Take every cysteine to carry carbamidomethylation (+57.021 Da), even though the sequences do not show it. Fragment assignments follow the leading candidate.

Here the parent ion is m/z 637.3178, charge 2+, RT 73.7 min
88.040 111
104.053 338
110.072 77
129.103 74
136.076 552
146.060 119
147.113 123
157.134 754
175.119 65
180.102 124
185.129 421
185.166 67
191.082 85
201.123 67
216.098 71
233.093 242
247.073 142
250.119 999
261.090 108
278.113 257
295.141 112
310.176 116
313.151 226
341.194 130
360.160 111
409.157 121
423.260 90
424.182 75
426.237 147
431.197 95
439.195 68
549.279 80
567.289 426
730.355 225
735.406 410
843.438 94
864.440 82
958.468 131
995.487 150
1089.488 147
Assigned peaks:
- 147.113: y1 +K
- 341.194: y3 +GH
- 567.289: y5 +PE
- 730.355: y6 +Y
- 843.438: y7 +I
- 958.468: y8 +D
- 185.129: b2 +AI
- 431.197: b4 +MD
- 129.103: y1-H2O
- 549.279: y5-H2O
- 157.134: a2
- 247.073: internal-MD
- 360.160: internal-IMD
- 88.040: immonium D
- 104.053: immonium M
- 110.072: immonium H
- 136.076: immonium Y
Call: AIMDIYPEGHK (confident)
Mods: none
Formula: C57H88N14O17S
Precursor error: +3.0 ppm
Intensity explained: 50%
Cleavages seen: 7 of 10
Protein match: Probable NADH dehydrogenase [ubiquinone] flavoprotein 2, mitochondrial (nduv-2, Q20719)
Location: 54-64
Residues the ladder does not order: A1-I2, P7-E8, G9-H10
Probably mixed in: NYMEPSQIYK/2 at m/z 636.80, with b2 278.113, y2 310.176, b3 409.157, y3 423.260, y6 735.406, y8 995.487

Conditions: The study's record names Caenorhabditis elegans and Homo sapiens. Peptides were generated by digestion with trypsin. Instrument: Q Exactive HF, HCD.